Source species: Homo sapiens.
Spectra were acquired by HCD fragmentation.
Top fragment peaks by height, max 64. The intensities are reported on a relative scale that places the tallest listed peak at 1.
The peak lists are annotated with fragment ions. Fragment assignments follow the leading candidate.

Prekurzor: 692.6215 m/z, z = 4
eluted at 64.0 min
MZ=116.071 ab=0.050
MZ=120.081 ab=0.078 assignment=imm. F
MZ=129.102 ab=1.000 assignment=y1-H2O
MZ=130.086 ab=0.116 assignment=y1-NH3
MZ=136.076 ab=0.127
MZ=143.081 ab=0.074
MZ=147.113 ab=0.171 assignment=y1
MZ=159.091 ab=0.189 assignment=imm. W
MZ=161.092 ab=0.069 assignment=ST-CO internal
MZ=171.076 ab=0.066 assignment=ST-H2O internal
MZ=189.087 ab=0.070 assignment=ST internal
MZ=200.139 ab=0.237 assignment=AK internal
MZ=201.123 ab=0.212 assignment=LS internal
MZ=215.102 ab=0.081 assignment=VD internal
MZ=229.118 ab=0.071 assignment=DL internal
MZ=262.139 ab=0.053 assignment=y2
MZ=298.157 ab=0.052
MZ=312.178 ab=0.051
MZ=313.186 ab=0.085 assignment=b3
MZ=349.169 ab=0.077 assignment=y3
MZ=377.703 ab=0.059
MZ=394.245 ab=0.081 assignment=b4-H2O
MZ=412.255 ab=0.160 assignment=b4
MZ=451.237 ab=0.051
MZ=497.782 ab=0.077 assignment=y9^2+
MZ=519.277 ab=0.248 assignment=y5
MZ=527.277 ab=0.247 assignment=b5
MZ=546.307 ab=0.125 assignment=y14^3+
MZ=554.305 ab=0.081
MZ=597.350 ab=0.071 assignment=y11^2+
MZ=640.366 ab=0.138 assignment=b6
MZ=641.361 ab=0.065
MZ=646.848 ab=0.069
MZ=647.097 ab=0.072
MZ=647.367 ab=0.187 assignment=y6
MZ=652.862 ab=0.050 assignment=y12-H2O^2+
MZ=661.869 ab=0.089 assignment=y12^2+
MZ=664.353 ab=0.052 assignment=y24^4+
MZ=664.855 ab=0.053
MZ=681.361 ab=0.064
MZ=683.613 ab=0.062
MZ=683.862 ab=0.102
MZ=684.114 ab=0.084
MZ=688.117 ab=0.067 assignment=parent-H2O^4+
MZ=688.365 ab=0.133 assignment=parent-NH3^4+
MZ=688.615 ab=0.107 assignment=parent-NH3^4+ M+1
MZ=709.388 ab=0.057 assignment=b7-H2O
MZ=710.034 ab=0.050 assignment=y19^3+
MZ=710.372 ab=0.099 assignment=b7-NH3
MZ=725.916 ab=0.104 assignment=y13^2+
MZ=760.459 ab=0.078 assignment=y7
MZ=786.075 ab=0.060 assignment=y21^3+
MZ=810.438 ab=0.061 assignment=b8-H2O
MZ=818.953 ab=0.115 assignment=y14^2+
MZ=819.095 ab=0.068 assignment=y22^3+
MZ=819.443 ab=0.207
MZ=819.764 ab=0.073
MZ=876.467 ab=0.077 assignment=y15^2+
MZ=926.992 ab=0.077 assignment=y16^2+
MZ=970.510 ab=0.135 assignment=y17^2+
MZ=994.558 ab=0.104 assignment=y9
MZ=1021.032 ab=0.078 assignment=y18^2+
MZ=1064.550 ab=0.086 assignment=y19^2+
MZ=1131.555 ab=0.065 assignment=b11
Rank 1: [Acetyl]-AAKVDLSTSTDWKEAKSFLKGLSDK
Probability: 0.90
Could also be: -
Mods: acetylation on the N-terminus; Formula: C123H199N31O41; Calculated monoisotopic mass: 2766.4440 Da; Matched intensity: 80%; Protein match: ADP-ribose glycohydrolase MACROD1 (MACROD1, Q9BQ69); Position in protein: 84-108; Measured neutral mass: 2766.457 Da; Order taken from the database: A2-K3, A15-K16, S17-F18, G21-L22